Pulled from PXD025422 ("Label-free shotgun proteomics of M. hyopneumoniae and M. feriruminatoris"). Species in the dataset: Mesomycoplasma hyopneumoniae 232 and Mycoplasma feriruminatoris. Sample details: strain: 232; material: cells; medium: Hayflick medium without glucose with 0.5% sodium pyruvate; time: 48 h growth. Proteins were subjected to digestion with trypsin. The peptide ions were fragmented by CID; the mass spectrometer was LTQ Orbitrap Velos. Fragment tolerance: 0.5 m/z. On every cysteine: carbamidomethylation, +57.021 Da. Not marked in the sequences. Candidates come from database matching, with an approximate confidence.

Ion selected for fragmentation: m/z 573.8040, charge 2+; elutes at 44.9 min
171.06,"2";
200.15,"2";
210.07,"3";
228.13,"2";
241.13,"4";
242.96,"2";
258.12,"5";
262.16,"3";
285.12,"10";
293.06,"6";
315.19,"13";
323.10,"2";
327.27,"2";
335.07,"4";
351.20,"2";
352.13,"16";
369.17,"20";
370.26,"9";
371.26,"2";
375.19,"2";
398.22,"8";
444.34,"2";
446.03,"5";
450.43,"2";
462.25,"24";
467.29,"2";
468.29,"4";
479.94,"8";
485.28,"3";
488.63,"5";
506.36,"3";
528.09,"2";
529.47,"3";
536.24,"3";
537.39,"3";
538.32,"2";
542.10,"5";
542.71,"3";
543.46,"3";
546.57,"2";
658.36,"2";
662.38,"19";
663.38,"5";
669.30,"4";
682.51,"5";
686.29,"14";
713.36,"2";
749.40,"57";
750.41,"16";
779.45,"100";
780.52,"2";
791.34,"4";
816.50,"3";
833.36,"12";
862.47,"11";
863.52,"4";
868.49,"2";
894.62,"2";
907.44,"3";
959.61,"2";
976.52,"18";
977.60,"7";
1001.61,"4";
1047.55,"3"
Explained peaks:
262.16  y_2+ +DK
375.19  y_3+ +L
662.38  y_6+ +SEA
749.40  y_7+ +S
862.47  y_8+ +L
976.52  y_9+ +N
1047.55  y_10+ +A
171.06  b_2+ +VA
285.12  b_3+ +N
398.22  b_4+ +L
485.28  b_5+ +S
467.29  b_5-H2O+
468.29  b_5-NH3+
868.49  b_9-NH3+
663.38  y_6+ 13C
750.41  y_7+ 13C
863.52  y_8+ 13C
977.60  y_9+ 13C
Call: VANLSSEALDK
ID confidence: near certain
Other contenders: none found
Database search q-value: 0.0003
Protein: tRNA uridine 5-carboxymethylaminomethyl modification enzyme MnmG (mnmG, Q602E7)
Observed mass: 1145.593 Da